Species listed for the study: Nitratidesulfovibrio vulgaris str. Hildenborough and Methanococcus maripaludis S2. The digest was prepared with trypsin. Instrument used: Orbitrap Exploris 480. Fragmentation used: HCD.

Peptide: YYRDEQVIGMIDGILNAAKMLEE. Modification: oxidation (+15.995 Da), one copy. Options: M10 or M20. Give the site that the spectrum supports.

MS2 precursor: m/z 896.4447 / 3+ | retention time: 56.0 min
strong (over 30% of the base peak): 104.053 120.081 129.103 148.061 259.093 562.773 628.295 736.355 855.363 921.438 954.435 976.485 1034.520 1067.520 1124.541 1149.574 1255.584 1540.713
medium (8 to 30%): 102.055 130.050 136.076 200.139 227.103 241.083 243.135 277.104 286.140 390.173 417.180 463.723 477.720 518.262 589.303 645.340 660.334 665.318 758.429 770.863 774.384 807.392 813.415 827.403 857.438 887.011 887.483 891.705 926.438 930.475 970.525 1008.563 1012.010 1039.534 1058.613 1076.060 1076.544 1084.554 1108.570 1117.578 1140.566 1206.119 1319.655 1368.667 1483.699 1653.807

y8 at 921.438, y9 at 1034.520 and b10 at 1255.584 will fit M20 but will not fit M10. The modification lies on M20, hence YYRDEQVIGMIDGILNAAKM[Oxidation]LEE.

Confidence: 0.99
Marked peaks: [(102.06, "imm. E"), (104.05, "imm. M"), (130.05, "y1-H2O"), (136.08, "imm. Y"), (148.06, "y1"), (200.14, "internal-AK"), (243.14, "internal-LE"), (259.09, "y2-H2O"), (277.10, "y2"), (286.14, "internal-IDG"), (390.17, "internal-M[Oxidation]LE"), (417.18, "internal-GMID"), (477.72, "b7++"), (518.26, "internal-KM[Oxidation]LE"), (562.77, "b9++"), (628.30, "b10++"), (660.33, "y12++"), (665.32, "y5"), (736.36, "y6"), (770.86, "b13++"), (807.39, "y7"), (827.40, "b14++"), (855.36, "b6"), (857.44, "y8-CH4SO"), (921.44, "y8"), (926.44, "a7"), (954.44, "b7"), (970.53, "y9-CH4SO"), (976.49, "b17++"), (1012.01, "b18++"), (1034.52, "y9"), (1067.52, "b8"), (1076.06, "b19++"), (1124.54, "b9"), (1140.57, "b20-H2O++"), (1149.57, "b20++"), (1206.12, "b21++"), (1255.58, "b10"), (1319.66, "y12"), (1368.67, "b11"), (1483.70, "b12"), (1540.71, "b13"), (1653.81, "b14")]